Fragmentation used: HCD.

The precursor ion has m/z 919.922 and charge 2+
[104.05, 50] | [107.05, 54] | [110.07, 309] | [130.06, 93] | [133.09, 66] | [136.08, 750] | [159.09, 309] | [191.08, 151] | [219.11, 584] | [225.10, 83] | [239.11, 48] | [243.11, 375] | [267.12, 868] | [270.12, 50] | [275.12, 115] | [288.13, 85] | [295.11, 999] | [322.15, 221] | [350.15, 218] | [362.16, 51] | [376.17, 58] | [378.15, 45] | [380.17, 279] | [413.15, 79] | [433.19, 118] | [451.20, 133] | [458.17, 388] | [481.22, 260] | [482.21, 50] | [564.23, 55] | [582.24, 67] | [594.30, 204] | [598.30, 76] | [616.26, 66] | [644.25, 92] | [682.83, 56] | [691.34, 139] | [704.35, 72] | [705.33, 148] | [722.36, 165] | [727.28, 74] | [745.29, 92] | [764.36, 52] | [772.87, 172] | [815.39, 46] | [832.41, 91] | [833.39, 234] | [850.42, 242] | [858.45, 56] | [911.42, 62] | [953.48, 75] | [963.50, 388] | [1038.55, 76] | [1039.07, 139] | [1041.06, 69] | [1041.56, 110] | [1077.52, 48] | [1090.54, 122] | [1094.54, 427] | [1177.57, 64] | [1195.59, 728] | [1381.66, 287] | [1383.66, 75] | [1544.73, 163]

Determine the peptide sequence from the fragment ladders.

The neutral mass calculated from the precursor m/z 919.922 and charge 2+ is 1837.829 Da.

y series, C-terminal residue first, counted from water plus a proton (19.018):
y2 243.11: +224.09 = a gap (could be H + S, in either order)
y3 380.17: +137.06 = H
y4 481.22: +101.05 = T
y5 594.30: +113.08 = L/I
y6 722.36: +128.06 = Q
y7 850.42: +128.06 = Q
y8 963.50: +113.08 = L/I
y9 1094.54: +131.04 = M
y10 1195.59: +101.05 = T
y11 1381.66: +186.07 = W
y12 1544.73: +163.07 = Y
Taking the last y ion from MH+ leaves 294.11 = a gap (could be F + M(+15.99), or M + Y, in either order)

b ladder as read from the N-terminus, with a proton (1.007) as the base:
b2 295.11: +294.10 = a gap (could be F + M(+15.99), or M + Y, in either order)
b3 458.17: +163.06 = Y
b4 644.25: +186.08 = W

What the steps support is [gap 294.10]YWTMLQQLTH[gap 224.09]; they leave the rest open. Leu and Ile weigh the same, so both are written L.

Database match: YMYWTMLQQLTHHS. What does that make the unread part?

YM weighs 294.104, for the gap of 294.10.
HS weighs 224.091, for the gap of 224.09.
The whole peptide comes to 1837.828 Da, against 1837.829 measured.

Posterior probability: 0.99
Identified fragments:
243.11	y2 +HS
380.17	y3 +H
481.22	y4 +T
594.30	y5 +L
722.36	y6 +Q
850.42	y7 +Q
963.50	y8 +L
1094.54	y9 +M
1195.59	y10 +T
598.30	y10++
1381.66	y11 +W
691.34	y11++
1544.73	y12 +Y
772.87	y12++
295.11	b2 +YM
458.17	b3 +Y
644.25	b4 +W
225.10	y2-H2O
362.16	y3-H2O
704.35	y6-H2O
705.33	y6-NH3
832.41	y7-H2O
833.39	y7-NH3
1077.52	y9-NH3
1177.57	y10-H2O
682.83	y11-NH3++
764.36	y12-NH3++
727.28	b5-H2O
267.12	a2
616.26	a4
239.11	internal-TH
270.12	internal-WT-H2O
275.12	internal-HH
288.13	internal-WT
322.15	internal-YW-CO
350.15	internal-YW
376.17	internal-THH
433.19	internal-YWT-H2O
451.20	internal-YWT
582.24	internal-MYWT
104.05	imm M
110.07	imm H
136.08	imm Y
159.09	imm W